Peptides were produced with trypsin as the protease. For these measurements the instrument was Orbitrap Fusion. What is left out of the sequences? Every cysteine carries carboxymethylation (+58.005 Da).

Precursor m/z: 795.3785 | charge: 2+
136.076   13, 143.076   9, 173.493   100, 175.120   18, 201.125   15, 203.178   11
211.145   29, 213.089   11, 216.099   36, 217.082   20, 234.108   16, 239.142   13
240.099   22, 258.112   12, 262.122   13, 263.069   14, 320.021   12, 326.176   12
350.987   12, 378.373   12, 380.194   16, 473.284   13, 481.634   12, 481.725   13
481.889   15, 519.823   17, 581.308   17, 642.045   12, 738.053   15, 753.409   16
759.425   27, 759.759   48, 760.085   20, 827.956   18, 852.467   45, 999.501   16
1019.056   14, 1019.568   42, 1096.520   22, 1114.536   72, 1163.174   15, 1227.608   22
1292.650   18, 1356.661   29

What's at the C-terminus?
S, that is, serine.

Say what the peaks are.
imm(Y): 136.076
y2-H2O: 216.099
y2-NH3: 217.082
y2: 234.108
b3: 380.194
b7: 852.467
b8: 999.501
b9-H2O: 1096.520
b9: 1114.536
b10: 1227.608
b11-CH4SO: 1292.650
b11: 1356.661

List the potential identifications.
* EIHPYLVM[+15.9949]DLEQS: very strong, 99%

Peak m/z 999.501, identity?
It is b8 at m/z 999.501: the first 8 residues (EIHPYLVM), charge 1+.